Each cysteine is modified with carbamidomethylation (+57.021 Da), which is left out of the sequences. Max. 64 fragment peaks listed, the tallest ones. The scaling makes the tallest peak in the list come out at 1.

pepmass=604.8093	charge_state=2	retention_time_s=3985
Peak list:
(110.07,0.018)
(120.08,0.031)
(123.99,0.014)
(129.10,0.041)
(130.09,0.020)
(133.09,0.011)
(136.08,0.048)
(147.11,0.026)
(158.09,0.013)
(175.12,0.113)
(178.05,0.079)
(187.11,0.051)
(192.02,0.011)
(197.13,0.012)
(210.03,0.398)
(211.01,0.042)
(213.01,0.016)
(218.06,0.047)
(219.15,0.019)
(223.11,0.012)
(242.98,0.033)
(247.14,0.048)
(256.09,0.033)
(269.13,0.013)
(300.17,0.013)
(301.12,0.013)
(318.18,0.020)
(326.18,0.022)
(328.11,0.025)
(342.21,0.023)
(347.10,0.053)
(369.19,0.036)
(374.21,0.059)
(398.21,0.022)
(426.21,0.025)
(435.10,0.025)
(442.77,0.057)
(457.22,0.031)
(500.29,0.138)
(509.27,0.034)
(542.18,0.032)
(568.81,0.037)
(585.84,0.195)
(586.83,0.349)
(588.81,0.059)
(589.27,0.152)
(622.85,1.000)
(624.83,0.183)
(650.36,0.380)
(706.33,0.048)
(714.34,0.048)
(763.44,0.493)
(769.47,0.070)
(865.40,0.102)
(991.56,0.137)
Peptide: GCEVLYIAQR, secure
Modified residues: only the fixed ones; Theoretical neutral mass: 1207.6019 Da; Bond coverage: 6 of 9; Protein's organism: Chlamydomonas reinhardtii; Residues whose order the peaks leave open: G1-C2, Y6-I7, A8-Q9
Matched peaks: y6+ 763.44; y5+ 650.36; y8+ 991.56; y1+ 175.12; y3+ 374.21; b3+ 347.10; imm Y 136.08; b2+ 218.06; y1-NH3+ 158.09

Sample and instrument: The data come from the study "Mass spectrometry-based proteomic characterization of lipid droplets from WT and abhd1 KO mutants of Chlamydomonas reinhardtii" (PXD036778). Sampled organism(s): Chlamydomonas reinhardtii. Conditions of this sample: material: isolated lipid droplets; treatment: nitrogen starvation; genotype: wild type. Digestion: trypsin. MS instrument: Q Exactive HF.